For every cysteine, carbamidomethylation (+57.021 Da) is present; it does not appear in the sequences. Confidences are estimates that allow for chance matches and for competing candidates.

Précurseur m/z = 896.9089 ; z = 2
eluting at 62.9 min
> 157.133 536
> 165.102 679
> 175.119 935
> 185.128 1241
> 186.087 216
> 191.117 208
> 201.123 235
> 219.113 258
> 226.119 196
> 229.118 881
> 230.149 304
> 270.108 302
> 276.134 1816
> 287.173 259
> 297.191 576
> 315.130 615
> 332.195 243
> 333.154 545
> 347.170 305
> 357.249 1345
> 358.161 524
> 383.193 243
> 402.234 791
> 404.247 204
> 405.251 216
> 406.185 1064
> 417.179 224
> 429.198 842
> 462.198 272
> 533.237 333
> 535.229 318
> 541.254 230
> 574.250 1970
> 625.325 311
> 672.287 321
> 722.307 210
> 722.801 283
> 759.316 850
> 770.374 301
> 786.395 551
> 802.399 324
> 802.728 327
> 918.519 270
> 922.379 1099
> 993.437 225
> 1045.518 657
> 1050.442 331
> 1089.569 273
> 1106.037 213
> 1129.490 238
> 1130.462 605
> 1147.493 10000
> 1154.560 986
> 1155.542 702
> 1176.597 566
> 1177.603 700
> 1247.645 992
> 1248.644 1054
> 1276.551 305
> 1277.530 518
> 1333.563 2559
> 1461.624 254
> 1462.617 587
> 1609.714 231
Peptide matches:
1) IAFQGEPGAYSHEACR	secure
Modified residues: only the fixed ones
Matched intensity: 60%
Bond coverage: 11 of 15
From protein: prephenate dehydratase (SPO3539, Q5LMM4)
Location: 12-27
Precursor neutral mass: 1791.803 Da
Annotated peaks: y1 (175.119), y3 (406.185), y4 (535.229), y5 (672.287), y6 (759.316), y7 (922.379), y9 (1050.442), y10 (1147.493), y10(2+) (574.250), y12 (1333.563), y13 (1461.624), b2 (185.128), b3 (332.195), y10-H2O (1129.490), y10-NH3 (1130.462), y13-H2O(2+) (722.307), y13-NH3(2+) (722.801), a2 (157.133), internal QG (186.087), internal AF-CO (191.117), internal AF (219.113), internal PGA (226.119), internal FQ (276.134), internal QGE (315.130), internal FQG (333.154), internal AFQ (347.170), internal FQGE (462.198)

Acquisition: Species in the dataset: Alteromonas macleodii and Ruegeria pomeroyi DSS-3. Enzymatic digestion was performed using trypsin. Data acquired on Orbitrap Fusion.